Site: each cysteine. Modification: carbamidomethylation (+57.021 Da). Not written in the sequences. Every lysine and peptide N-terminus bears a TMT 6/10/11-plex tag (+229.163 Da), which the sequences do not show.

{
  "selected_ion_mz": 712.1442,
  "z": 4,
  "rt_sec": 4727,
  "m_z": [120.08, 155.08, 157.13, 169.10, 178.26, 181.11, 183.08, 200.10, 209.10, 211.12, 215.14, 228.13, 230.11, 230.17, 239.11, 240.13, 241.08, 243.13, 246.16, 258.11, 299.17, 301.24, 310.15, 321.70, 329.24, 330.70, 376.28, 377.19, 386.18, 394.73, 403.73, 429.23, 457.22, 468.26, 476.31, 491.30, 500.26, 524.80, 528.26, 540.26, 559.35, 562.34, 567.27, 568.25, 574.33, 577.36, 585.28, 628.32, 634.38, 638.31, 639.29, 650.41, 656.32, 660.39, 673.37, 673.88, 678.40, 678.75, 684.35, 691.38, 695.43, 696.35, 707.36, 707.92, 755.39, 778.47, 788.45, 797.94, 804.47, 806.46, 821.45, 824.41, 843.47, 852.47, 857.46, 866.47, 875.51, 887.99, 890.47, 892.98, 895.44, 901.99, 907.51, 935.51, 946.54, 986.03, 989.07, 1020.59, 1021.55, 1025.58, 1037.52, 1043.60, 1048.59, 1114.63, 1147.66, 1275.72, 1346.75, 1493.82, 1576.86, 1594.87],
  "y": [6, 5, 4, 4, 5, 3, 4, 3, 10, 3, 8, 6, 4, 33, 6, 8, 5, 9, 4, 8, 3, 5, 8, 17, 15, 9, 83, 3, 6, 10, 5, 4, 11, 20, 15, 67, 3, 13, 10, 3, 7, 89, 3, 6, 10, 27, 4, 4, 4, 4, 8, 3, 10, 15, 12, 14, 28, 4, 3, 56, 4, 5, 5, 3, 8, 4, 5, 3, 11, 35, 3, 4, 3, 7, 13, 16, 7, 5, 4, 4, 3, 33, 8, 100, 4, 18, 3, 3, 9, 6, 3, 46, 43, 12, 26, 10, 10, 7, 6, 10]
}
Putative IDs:
1) VFTTQELVQAFTHAPAALEADK | 99%
Modified residues: only the fixed ones | Elemental formula: C124[13C]8H207N29[15N]2O38 | Monoisotopic mass: 2844.5427 Da | Precursor mass error: +1.7 ppm | Precursor neutral mass: 2844.548 Da | Residues whose order the peaks leave open: none
Explained peaks: immonium F 120.08, int. AP 169.10, int. HA-CO 181.11, int. QA 200.10, int. HA 209.10, int. TH-CO 211.12, int. EL-CO 215.14, int. VQ 228.13, int. TQ 230.11, cleaved tag 230.17, int. TH 239.11, int. APA 240.13, int. EL 243.13, y2^2+ 246.16, int. QE 258.11, int. VQA 299.17, a1 301.24, int. THA 310.15, b1 329.24, y1 376.28, int. HAPA 377.19, int. FTH 386.18, int. AFTH 457.22, b2 476.31, y2 491.30, b3-H2O 559.35, y3 562.34, b3 577.36, a4 650.41, b4-H2O 660.39, y4-H2O 673.37, b4 678.40, y4 691.38, a5 778.47, b5-H2O 788.45, y5 804.47, b5 806.46, b13-H2O^2+ 857.46, b13^2+ 866.47, y6 875.51, b14-H2O^2+ 892.98, b14^2+ 901.99, a6 907.51, b6 935.51, y7 946.54, b16^2+ 986.03, a7 1020.59, b17^2+ 1021.55, y8-H2O 1025.58, y8 1043.60, b7 1048.59, y9 1114.63, b8 1147.66, b9 1275.72, b10 1346.75, b11 1493.82, b12-H2O 1576.86, b12 1594.87

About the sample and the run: Derived from Cricetulus griseus. Sample details: tmt channels: CHO-K1-IgG cells, CHL-YN-IgG cells, lung tissue (triplicates); fraction: 24. Protein cleavage by trypsin. The instrument in this experiment was Orbitrap Fusion Lumos; ions were fragmented by HCD.